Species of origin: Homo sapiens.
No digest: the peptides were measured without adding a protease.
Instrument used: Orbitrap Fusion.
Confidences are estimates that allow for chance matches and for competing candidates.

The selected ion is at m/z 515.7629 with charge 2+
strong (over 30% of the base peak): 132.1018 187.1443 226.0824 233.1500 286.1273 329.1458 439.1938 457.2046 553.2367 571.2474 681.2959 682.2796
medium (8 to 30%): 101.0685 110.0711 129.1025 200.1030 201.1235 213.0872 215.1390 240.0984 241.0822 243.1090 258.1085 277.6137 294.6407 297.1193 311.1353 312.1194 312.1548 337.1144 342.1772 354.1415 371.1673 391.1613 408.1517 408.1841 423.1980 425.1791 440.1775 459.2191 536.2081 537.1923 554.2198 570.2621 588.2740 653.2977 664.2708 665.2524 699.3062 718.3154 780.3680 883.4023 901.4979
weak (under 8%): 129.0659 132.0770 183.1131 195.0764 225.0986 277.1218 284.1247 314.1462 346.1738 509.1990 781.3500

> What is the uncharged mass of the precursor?
1029.511 Da; that is (m/z − 1.00728) times 2.

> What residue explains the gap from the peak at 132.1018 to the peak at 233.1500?
Observed difference: 101.0482. Matching residue: threonine (T). Residue mass: 101.0477.

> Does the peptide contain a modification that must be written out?
Modifications to report: none.

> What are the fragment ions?
132.10 y_1 +I; 233.15 y_2 +T; 258.11 b_2 +QE; 329.15 b_3 +A; 457.20 b_4 +Q; 571.25 b_5 +N; 699.31 b_6 +Q; 215.14 y_2-H2O; 240.10 b_2-H2O; 241.08 b_2-NH3; 311.14 b_3-H2O; 312.12 b_3-NH3; 439.19 b_4-H2O; 440.18 b_4-NH3; 553.24 b_5-H2O; 554.22 b_5-NH3; 681.30 b_6-H2O; 682.28 b_6-NH3; 780.37 b_7-H2O; 781.35 b_7-NH3; 183.11 internal VT-H2O; 200.10 internal AQ; 201.12 internal VT; 243.11 internal QN; 314.15 internal AQN; 342.18 internal NQV; 371.17 internal QNQ

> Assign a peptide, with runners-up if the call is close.
QEAQNQVTI (confidence 99%)

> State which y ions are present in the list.
y1 and y2.